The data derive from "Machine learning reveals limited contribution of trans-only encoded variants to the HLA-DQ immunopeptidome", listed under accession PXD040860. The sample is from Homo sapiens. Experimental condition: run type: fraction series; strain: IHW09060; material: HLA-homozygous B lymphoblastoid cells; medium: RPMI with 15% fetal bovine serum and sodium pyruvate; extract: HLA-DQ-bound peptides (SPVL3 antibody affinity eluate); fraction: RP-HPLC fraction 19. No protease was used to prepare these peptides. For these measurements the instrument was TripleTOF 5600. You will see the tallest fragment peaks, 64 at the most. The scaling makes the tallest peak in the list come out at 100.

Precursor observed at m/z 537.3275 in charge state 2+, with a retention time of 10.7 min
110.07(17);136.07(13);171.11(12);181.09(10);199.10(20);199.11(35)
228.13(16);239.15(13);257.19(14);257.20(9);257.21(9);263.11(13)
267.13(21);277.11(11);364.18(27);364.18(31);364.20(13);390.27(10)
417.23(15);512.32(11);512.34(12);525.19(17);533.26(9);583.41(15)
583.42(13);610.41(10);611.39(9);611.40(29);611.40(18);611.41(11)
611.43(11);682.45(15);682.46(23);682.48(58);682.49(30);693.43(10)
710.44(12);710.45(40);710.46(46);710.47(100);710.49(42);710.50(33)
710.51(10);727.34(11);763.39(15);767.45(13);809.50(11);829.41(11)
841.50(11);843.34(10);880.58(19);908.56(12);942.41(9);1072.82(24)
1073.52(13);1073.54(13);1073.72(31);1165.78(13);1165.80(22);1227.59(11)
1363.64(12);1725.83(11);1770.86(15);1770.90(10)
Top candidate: VQRKVVPTF
Certainty: 99%
Other possibilities: -
Chemical formula: C50H84N14O12; Theoretical neutral mass: 1072.6393 Da; Bond coverage: 6 of 8; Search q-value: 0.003; Protein: HAUS augmin-like complex subunit 5 (HAUS5, O94927); Species: Homo sapiens; Measured neutral mass: 1072.640 Da; Order taken from the database: V1-Q2, R3-K4
Identified fragments: [(228.13, "b2"), (267.13, "y2"), (364.18, "y3"), (512.32, "b4"), (583.41, "a5"), (611.40, "b5"), (682.46, "a6"), (693.43, "b6-NH3"), (710.47, "b6"), (908.56, "b8")]